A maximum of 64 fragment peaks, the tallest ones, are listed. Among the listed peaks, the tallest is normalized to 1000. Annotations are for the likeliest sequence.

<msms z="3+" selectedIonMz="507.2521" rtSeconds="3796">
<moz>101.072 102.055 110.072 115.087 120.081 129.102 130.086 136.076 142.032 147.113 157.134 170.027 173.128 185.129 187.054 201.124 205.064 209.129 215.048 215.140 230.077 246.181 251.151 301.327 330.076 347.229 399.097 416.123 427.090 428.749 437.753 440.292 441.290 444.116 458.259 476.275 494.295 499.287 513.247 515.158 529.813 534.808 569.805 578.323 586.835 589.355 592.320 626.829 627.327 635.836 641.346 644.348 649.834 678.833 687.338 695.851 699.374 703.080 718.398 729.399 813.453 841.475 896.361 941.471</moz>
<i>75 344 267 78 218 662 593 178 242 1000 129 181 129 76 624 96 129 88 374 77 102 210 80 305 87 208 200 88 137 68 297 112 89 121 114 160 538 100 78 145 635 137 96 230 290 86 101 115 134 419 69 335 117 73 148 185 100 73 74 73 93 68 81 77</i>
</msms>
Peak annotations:
m/z 147.113: y1 +K
m/z 246.181: y2 +V
m/z 347.229: y3 +T
m/z 476.275: y4 +E
m/z 589.355: y5 +L
m/z 718.398: y6 +E
m/z 437.753: y7^2 +R
m/z 494.295: y8^2 +L
m/z 529.813: y9^2 +A
m/z 586.835: y10^2 +N
m/z 644.348: y11^2 +D
m/z 695.851: y12^2 +C
m/z 129.102: y1-H2O
m/z 130.086: y1-NH3
m/z 458.259: y4-H2O
m/z 428.749: y7-H2O^2
m/z 578.323: y10-NH3^2
m/z 635.836: y11-NH3^2
m/z 687.338: y12-NH3^2
m/z 215.048: b2-H2O
m/z 330.076: b3-H2O
m/z 444.116: b4-H2O
m/z 515.158: b5-H2O
m/z 102.055: a1
m/z 205.064: a2
m/z 157.134: int. AL-CO
m/z 173.128: int. TV-CO
m/z 185.129: int. AL
m/z 201.124: int. TV
m/z 230.077: int. DN
Likeliest peptide: ECDNALRELETVK (99%)
PTMs: none
Precursor mass error: -0.2 ppm
Intensity explained: 63%
Bond coverage: 12 of 12
From protein: Talin-2 (Tln2, Q71LX4)
Residues: 1365-1377
Measured neutral mass: 1518.734 Da

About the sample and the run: Source species: Mus musculus. Digestion enzyme: trypsin. Instrument and fragmentation method: Q Exactive HF, HCD.